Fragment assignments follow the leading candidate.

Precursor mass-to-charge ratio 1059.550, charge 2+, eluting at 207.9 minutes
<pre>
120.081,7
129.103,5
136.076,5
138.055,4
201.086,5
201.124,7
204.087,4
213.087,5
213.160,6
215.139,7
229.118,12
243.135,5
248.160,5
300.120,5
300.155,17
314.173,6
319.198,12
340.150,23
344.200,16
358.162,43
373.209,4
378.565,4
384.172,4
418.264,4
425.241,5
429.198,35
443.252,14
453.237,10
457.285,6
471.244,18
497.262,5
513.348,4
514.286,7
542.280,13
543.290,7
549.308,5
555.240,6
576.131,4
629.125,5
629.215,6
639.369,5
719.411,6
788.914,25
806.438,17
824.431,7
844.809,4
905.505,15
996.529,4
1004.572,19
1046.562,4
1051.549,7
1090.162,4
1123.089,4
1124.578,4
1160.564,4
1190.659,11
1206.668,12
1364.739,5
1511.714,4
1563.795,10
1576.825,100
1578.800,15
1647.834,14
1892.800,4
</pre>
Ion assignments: 248.160 -> y2 | 319.198 -> y3 | 418.264 -> y4 | 549.308 -> y5 | 719.411 -> y7 | 806.438 -> y8 | 905.505 -> y9 | 1004.572 -> y10 | 1190.659 -> y12 | 639.369 -> y13++ | 1364.739 -> y14 | 1576.825 -> y16 | 788.914 -> y16++ | 1647.834 -> y17 | 824.431 -> y17++ | 243.135 -> b2 | 358.162 -> b3 | 471.244 -> b4 | 542.280 -> b5 | 129.103 -> y1-H2O | 340.150 -> b3-H2O | 453.237 -> b4-H2O | 215.139 -> a2 | 443.252 -> a4 | 514.286 -> a5 | 201.124 -> internal IN[Deamidated]-CO | 213.087 -> internal PD | 229.118 -> internal IN[Deamidated] | 300.120 -> internal PDS | 300.155 -> internal N[Deamidated]LA | 344.200 -> internal LMV | 373.209 -> internal SSVV
Interpretation: EIN[Deamidated]LAPDSSSVVVSGLMVATK (confidence 0.99)
PTMs: deamidation on N3
Source protein: Fibronectin (FN1, P02751)
Taxon: Homo sapiens

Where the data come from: Species: Homo sapiens. The enzyme used for digestion was trypsin. Note that fragmentation was by HCD.